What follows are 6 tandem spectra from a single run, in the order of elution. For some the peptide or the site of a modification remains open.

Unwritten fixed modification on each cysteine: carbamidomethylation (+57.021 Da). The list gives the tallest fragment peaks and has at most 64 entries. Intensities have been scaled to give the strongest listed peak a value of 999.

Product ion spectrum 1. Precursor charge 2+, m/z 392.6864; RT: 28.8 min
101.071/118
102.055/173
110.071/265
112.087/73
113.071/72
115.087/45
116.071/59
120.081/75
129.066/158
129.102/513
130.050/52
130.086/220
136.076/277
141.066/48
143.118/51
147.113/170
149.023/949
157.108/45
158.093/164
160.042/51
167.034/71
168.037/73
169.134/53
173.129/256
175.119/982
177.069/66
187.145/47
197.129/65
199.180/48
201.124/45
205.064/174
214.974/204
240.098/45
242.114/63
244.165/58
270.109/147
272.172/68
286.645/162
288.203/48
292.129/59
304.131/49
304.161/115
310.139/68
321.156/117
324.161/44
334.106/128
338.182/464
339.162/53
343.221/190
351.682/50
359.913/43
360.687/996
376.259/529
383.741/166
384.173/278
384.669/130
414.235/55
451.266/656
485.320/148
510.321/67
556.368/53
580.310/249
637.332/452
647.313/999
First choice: M(ox)GAQFSK - high, 90%
Chemical formula: C33H53N9O11S
Calculated mass: 783.3585 Da
Bond coverage: 3 of 6
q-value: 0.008
Taxon: Mus musculus
Fragment ions: {"Imm-Q": 101.07, "Imm-F": 120.08, "y_1-H2O": 129.10, "y_1-NH3": 130.09, "b_2-CH4SO": 141.07, "y_1": 147.11, "a_2": 177.07, "b_2": 205.06, "prec-CH4SO 2+": 360.69, "prec-NH3 2+": 384.17, "y_5": 580.31, "y_6": 637.33}

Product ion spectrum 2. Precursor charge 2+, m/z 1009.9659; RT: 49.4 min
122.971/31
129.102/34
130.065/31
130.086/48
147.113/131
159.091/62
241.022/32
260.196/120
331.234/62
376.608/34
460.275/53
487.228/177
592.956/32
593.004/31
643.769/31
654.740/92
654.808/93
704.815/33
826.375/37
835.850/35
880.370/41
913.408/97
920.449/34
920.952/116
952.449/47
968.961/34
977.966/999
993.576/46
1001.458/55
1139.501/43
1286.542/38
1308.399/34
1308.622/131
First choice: DNTRPGANSPEM(ox)WSEAIK - very high, 99%
Chemical formula: C84H131N25O31S
Calculated mass: 2017.9164 Da
Bond coverage: 10 of 17
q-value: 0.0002
Taxon: Mus musculus
Fragment ions: {"y_1-H2O": 129.10, "y_1-NH3": 130.09, "y_1": 147.11, "Imm-W": 159.09, "y_2": 260.20, "y_3": 331.23, "y_4": 460.28, "b_4": 487.23, "b_12 2+": 643.77, "b_8": 826.38, "b_15-H2O 2+": 835.85, "b_16 2+": 880.37, "b_9": 913.41, "y_17-CH4SO 2+": 920.45, "y_17 2+": 952.45, "prec-CH4SO 2+": 977.97, "prec-NH3 2+": 1001.46, "b_11": 1139.50, "b_12": 1286.54}

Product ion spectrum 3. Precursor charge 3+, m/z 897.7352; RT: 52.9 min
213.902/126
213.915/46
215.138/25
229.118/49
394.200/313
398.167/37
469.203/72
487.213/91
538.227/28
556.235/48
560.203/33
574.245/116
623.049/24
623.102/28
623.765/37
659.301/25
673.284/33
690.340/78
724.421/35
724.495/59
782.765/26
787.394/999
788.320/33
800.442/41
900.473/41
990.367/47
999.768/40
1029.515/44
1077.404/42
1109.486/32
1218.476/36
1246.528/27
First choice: EGSAAASPADM(ox)ELDSDVEIPPGSQSSK - high, 90%
Chemical formula: C109H175N29O48S
Calculated mass: 2690.1865 Da
Bond coverage: 7 of 26
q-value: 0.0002
Taxon: Mus musculus
Fragment ions: {"int(LD)": 229.12, "y_8 2+": 394.20, "b_5-H2O": 398.17, "b_6-H2O": 469.20, "b_6": 487.21, "b_7-H2O": 556.24, "int(PADM(ox)E)": 560.20, "b_7": 574.25, "int(PADM(ox)EL)": 673.28, "y_7": 690.34, "y_8": 787.39, "y_9": 900.47, "y_10": 1029.52, "b_13": 1246.53}

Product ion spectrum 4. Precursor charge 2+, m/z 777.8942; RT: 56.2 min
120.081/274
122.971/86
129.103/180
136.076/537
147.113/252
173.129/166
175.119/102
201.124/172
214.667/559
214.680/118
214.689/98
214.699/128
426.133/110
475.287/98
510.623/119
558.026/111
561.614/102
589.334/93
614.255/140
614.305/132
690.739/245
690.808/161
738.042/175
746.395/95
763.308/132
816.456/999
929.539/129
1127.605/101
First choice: VTYDM(ox)IGGLNSQLK - high, 90%
Chemical formula: C67H111N17O23S
Calculated mass: 1553.7759 Da
Bond coverage: 6 of 13
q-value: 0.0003
Taxon: Mus musculus
Fragment ions: {"y_1-H2O": 129.10, "Imm-Y": 136.08, "y_1": 147.11, "a_2": 173.13, "b_2": 201.12, "int(YDM(ox))": 426.13, "y_4": 475.29, "y_5": 589.33, "y_8": 816.46, "y_9": 929.54, "y_11-CH4SO": 1127.61}

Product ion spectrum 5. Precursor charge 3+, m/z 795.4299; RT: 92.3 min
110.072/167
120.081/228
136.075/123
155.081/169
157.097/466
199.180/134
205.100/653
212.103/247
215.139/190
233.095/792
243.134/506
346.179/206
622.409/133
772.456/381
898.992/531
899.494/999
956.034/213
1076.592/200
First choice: TMLELPDQTKENLVAALQELK - low, 60%
Fragment ions: {"a_2": 205.10, "int(LE-CO)": 215.14, "b_2": 233.10, "int(LE)": 243.13, "b_3": 346.18, "y_7": 772.46, "y_16 2+": 898.99, "y_16 2+ M+1": 899.49, "y_19 2+": 1076.59}

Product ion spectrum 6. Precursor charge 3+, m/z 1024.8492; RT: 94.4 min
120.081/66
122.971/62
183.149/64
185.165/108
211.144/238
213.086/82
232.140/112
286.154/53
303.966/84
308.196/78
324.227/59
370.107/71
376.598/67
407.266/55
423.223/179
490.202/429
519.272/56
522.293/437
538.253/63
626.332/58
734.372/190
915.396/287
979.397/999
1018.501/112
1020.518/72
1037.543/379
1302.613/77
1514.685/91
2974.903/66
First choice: LIACPAPNSLPPIVDPDPLIPCDLM(ox)DGR - low, 60%
Fragment ions: {"int(LP-CO)": 183.15, "int(LP)": 211.14, "int(DP)": 213.09, "y_2": 232.14, "int(LPP)": 308.20, "int(PLI)": 324.23, "int(PPIV)": 407.27, "int(PDPL)": 423.22, "y_8 2+": 490.20, "int(PPIVD)": 522.29, "b_6": 626.33, "y_8-CH4SO": 915.40, "y_8": 979.40, "y_18 2+": 1018.50, "b_10-NH3": 1020.52, "b_10": 1037.54, "y_11": 1302.61, "y_13": 1514.69}

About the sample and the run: Sample: Mus musculus. Conditions of this sample: strain: mHippoE-2; material: hippocampal cell line lysate; extract: RNA pulldown, streptavidin-agarose, biotin elution. Peptides were generated by digestion with trypsin. Which instrument? Q Exactive HF.